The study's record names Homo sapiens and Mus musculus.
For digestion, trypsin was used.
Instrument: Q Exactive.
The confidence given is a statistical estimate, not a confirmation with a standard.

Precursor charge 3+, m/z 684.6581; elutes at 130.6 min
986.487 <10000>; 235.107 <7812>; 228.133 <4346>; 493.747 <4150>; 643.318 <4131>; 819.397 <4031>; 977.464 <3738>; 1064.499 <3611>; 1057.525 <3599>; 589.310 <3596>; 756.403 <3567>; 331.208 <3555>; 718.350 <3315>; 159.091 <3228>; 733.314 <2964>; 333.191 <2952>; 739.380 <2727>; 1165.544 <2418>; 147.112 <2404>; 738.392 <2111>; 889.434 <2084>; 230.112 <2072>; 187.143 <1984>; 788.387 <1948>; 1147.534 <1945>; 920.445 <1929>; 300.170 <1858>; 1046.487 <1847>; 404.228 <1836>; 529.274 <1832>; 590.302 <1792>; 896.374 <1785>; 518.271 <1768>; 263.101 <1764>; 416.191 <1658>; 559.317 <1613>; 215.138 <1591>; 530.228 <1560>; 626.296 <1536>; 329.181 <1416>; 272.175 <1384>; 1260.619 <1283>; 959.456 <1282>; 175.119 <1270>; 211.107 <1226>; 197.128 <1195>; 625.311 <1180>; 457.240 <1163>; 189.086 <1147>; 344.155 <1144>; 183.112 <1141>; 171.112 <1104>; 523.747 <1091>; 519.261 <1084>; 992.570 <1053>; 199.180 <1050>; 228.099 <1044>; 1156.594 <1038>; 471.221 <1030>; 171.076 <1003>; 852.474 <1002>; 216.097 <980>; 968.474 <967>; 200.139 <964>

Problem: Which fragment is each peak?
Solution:
- 175.119: y1 +R
- 331.208: y3 +GV
- 559.317: y5 +LN(deam)
- 788.387: y7 +ND
- 889.434: y8 +T
- 986.487: y9 +P
- 493.747: y9++
- 1057.525: y10 +A
- 1156.594: y11 +V
- 263.101: b2 +DF
- 733.314: b8
- 896.374: b9 +Y
- 968.474: y9-H2O
- 235.107: a2

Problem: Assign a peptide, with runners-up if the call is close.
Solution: DFGGDVAAYVAPTNDLN(deam)GVR, probability 0.98

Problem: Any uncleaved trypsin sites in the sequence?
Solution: It has none.

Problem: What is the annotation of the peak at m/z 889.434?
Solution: The signal at m/z 889.434 is annotated y8: the last 8 residues (TNDLNGVR), charge 1+.